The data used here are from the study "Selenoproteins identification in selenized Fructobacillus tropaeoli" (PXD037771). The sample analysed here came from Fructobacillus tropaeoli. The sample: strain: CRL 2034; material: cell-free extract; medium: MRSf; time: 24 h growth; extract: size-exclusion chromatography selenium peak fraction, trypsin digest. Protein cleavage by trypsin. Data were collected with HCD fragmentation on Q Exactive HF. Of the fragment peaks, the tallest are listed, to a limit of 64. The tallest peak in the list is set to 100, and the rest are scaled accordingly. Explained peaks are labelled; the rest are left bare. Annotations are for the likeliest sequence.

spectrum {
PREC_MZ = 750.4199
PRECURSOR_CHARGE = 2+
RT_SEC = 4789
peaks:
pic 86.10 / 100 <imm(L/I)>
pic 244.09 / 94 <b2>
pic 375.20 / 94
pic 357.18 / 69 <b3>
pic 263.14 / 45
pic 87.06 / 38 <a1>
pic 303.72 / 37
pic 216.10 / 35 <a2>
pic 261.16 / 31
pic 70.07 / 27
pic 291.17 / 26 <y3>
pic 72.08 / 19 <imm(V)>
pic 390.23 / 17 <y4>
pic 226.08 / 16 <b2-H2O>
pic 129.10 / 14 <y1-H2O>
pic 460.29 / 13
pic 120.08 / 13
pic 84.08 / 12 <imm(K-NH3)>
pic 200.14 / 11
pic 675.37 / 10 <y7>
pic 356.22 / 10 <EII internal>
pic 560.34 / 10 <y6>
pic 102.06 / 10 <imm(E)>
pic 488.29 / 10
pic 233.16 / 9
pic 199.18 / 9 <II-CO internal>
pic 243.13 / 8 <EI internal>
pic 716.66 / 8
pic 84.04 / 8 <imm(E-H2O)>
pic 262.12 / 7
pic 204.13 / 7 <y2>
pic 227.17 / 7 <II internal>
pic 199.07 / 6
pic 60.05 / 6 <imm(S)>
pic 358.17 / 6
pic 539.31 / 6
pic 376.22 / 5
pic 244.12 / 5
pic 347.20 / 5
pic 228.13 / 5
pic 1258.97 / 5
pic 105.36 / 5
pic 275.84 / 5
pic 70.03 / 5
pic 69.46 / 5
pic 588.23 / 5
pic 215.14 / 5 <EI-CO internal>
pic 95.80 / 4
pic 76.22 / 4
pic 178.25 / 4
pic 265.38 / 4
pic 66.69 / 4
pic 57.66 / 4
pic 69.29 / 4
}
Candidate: NEIIEILDGIVSGK (prob. 0.99)
Modifications: none
Elemental formula: C66H114N16O23
Precursor mass error: +0.6 ppm
Intensity explained: 57%
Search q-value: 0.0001
Residues the ladder does not order: N1-E2, I4-L7, G9-I10, G13-K14